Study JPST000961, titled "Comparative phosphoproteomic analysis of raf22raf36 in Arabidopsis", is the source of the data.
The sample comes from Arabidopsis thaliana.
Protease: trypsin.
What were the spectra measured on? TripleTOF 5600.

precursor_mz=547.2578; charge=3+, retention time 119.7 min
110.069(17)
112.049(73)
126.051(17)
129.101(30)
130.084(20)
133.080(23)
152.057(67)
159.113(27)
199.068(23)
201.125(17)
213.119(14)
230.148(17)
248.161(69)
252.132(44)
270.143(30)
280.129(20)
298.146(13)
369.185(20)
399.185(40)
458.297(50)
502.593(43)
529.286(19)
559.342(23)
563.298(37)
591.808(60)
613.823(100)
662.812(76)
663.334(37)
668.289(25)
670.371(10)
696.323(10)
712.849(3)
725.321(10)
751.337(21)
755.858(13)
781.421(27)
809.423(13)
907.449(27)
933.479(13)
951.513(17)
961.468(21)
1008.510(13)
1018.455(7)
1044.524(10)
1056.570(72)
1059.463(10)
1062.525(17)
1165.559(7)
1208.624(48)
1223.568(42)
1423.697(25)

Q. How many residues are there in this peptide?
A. Peptide length = 14 residues.

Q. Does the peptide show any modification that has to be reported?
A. Yes. Modification list: phosphorylation on S5.

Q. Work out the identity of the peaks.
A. y2 +TK 248.161 | y4 +PL 458.297 | y5 +T 559.342 | y9 1056.570 | y10 +S(ph) 1223.568 | y11^2+ +T 662.812 | y13^2+ +SV 755.858 | y1-H2O 129.101 | y1-NH3 130.084 | y2-H2O 230.148 | y6-H2O 670.371 | y10-H3PO4^2+ 563.298 | y11-H3PO4^2+ 613.823 | b4-H2O 399.185 | int. VT 201.125 | int. PDR 369.185 | int. PDRETP 696.323

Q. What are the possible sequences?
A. ESVTS(ph)PDRETPLTK
Assignment confidence: 95%

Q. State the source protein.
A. BZIP domain-containing protein (At1g06070, A0A178WMD0), residues 409 to 422 (other genes whose proteins hold it: 3).

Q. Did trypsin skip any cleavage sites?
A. 1 altogether: after R8.